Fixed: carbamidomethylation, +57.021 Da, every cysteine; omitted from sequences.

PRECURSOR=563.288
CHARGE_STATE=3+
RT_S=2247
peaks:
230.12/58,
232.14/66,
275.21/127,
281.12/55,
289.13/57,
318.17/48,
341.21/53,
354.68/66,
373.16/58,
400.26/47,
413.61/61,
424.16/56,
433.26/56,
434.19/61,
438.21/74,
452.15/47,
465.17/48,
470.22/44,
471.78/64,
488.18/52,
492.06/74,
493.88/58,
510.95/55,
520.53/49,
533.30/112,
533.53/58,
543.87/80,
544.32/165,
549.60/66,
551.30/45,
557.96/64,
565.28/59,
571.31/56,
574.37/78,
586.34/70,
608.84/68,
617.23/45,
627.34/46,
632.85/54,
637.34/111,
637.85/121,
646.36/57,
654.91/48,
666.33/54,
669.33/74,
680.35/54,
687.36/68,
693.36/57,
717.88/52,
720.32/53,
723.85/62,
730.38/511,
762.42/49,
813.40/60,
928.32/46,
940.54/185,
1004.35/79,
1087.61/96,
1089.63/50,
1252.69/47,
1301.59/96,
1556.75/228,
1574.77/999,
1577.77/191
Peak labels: 275.21 (y(2)+), 488.18 (int. DGEW), 544.32 (y(8)++), 574.37 (y(4)+), 637.34 (y(9)++), 637.85 (y(9)++ iso1), 693.36 (y(10)-NH3++), 730.38 (y(11)++), 940.54 (y(7)+), 1087.61 (y(8)+), 1556.75 (y(12)-H2O+), 1574.77 (y(12)+)
Top hit: IDGEWFTHQWLKK
Estimated probability: 99%
Other contenders: none in contention
Molecular formula: C81H114N20O20 | Monoisotopic mass: 1686.8518 Da | Intensity explained: 46% | Backbone bonds with an ion: 7 of 12 | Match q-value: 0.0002 | From protein: 2,3,4,5-tetrahydropyridine-2,6-dicarboxylate N-succinyltransferase (dapD, Q9ABE7) | Protein's organism: Caulobacter vibrioides | Neutral mass: 1686.842 Da | Order taken from the database: G3-E4, T7-Q9, W10-L11

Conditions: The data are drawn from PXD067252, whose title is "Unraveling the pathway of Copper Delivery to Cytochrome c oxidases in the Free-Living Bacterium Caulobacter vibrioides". Derived from Caulobacter vibrioides NA1000. Experimental condition: strain: NA1000; material: whole cells. Digestion of the proteins employed trypsin. What were the spectra measured on? timsTOF Pro.